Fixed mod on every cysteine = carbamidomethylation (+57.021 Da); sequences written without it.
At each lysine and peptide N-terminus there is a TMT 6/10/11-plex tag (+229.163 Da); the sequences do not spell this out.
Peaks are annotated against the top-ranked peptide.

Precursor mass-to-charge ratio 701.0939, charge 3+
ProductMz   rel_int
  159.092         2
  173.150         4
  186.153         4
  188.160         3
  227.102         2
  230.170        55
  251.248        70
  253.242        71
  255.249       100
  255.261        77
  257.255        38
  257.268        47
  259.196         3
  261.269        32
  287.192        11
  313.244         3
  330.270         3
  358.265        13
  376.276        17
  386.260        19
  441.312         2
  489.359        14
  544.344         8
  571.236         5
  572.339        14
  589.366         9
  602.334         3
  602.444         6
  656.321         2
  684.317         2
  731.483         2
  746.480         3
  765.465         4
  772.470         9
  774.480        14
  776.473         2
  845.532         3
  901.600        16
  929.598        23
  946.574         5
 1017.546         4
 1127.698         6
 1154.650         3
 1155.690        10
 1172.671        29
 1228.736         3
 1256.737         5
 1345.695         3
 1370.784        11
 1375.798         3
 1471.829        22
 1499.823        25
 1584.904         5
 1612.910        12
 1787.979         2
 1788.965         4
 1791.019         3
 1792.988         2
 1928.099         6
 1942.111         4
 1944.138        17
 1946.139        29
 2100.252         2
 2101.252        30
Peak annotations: y1 +K = 376.28, y2 +L = 489.36, y3 +L = 602.44, y4 +E = 731.48, y5 +N = 845.53, y6 +T = 946.57, y8 +PE = 1172.67, y9²⁺ +K = 765.47, b1 +G = 287.19, b2 +V = 386.26, b3 +W = 572.34, b4 +K = 929.60, b6 +PE = 1155.69, b7 +T = 1256.74, b8 +N = 1370.78, b9 +E = 1499.82, b10 +L = 1612.91, a1 = 259.20, a2 = 358.27, a3 = 544.34, a4 = 901.60, a6 = 1127.70, a9 = 1471.83, p = 2101.25, internal PETNE = 571.24, internal PETNEL = 684.32, imm. W = 159.09, whole tag = 230.17
Interpretation: GVWKPETNELLK [99%]
Modified residues: only the fixed ones
Calculated mass: 2100.2552 Da
Share of listed intensity explained: 39%
Protein: Transmembrane protein 38B (A0A3Q2ECP9)
Species: Cyprinodon variegatus
Precursor neutral mass: 2100.260 Da
Order not fixed by the main ion series: P5-E6

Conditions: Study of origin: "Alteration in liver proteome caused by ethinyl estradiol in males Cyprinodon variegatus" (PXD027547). The sample was prepared from Cyprinodon variegatus. Conditions of this sample: run type: fraction series; material: liver; sex: male; TMT mix: 5 ethinyl estradiol 100 ng/L pools and 5 solvent control (DMSO) pools; time: 7 days exposure. The enzyme used for digestion was trypsin. These spectra were measured on LTQ Orbitrap Elite.